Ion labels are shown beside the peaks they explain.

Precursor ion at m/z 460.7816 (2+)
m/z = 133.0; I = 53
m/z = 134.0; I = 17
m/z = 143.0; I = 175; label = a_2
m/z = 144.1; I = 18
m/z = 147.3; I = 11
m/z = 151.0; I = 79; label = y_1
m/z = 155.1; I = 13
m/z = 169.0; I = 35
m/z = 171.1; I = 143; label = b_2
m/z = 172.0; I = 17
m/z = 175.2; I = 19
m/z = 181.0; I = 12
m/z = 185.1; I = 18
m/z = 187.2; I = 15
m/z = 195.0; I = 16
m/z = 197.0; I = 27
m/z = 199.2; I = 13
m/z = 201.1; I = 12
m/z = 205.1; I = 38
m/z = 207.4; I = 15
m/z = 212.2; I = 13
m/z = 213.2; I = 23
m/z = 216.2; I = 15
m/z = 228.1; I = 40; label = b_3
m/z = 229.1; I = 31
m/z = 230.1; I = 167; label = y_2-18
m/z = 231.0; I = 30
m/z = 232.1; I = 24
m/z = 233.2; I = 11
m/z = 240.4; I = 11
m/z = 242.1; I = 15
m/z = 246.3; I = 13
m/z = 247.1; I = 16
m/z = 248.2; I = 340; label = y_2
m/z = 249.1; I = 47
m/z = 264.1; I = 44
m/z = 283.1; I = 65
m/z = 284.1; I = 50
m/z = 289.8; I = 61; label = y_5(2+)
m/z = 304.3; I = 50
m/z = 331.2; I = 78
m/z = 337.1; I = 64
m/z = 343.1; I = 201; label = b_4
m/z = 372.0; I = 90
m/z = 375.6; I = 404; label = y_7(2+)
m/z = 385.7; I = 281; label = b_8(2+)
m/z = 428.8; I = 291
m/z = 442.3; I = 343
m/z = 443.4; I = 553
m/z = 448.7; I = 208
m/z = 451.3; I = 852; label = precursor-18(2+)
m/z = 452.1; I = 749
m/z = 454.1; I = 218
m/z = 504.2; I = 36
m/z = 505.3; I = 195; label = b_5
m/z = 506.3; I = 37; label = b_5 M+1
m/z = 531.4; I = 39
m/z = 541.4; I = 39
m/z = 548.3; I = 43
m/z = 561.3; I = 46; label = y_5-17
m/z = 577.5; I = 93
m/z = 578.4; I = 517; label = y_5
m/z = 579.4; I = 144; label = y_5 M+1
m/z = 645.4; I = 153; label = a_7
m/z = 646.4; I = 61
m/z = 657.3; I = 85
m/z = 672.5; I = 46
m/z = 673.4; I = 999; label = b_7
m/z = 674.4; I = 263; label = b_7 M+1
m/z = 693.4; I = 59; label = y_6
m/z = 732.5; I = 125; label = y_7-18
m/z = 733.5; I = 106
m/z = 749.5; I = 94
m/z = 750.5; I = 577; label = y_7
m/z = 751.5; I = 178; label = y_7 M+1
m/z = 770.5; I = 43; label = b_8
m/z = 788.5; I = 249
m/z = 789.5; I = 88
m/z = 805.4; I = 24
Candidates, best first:
#1 GLGDR(+6.02)PAPK(+4.03) [0.99]
Molecular formula: C33[13C]6H63[2H]4N13O12
Monoisotopic mass: 919.5485 Da
Error: +0.2 ppm
Explained intensity: 58%
Backbone bonds with an ion: 6 of 8
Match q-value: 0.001

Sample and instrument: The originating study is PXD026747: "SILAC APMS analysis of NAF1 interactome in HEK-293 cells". The sample was sourced from Homo sapiens. SILAC (light/medium/heavy) GFP-Trap IP, SDS-PAGE, ten gel slices, in-gel trypsin digestion, nanoLC on LTQ Orbitrap Elite, CID in ion trap. enzyme=trypsin. Note that the instrument was LTQ Orbitrap Elite. Fragment tolerance: 0.5 m/z.